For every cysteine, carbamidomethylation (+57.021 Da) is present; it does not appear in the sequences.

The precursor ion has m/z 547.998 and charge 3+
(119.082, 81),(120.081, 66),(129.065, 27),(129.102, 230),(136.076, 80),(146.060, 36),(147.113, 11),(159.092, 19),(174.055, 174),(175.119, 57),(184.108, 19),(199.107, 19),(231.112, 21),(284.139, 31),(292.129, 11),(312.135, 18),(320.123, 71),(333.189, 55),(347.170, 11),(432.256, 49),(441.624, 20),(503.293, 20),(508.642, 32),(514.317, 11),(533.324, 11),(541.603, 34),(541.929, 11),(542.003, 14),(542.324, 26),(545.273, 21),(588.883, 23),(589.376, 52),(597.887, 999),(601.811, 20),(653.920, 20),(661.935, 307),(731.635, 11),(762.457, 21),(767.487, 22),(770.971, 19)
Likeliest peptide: TW(diox)KPTLVILRINR (confidence 40%)
Explained peaks:
175.119: y(1)
597.887: y(10)^2
661.935: y(11)^2
441.624: y(11)^3
770.971: y(12)^2
514.317: y(12)^3
320.123: b(2)
545.273: b(4)
767.487: y(6)-NH3
588.883: y(10)-H2O^2
589.376: y(10)-NH3^2
762.457: y(12)-NH3^2
292.129: a(2)
542.324: precursor-NH3^3
199.107: PT internal
347.170: W(diox)K internal
159.092: immonium W

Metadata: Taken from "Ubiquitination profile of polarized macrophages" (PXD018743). In terms of species, the sample is from Mus musculus. The sample: material: macrophages; treatment: lipopolysaccharide; extract: K-ε-GG ubiquitin remnant peptide enrichment. Digestion protease: trypsin. Instrument: Q Exactive (fragmentation by HCD).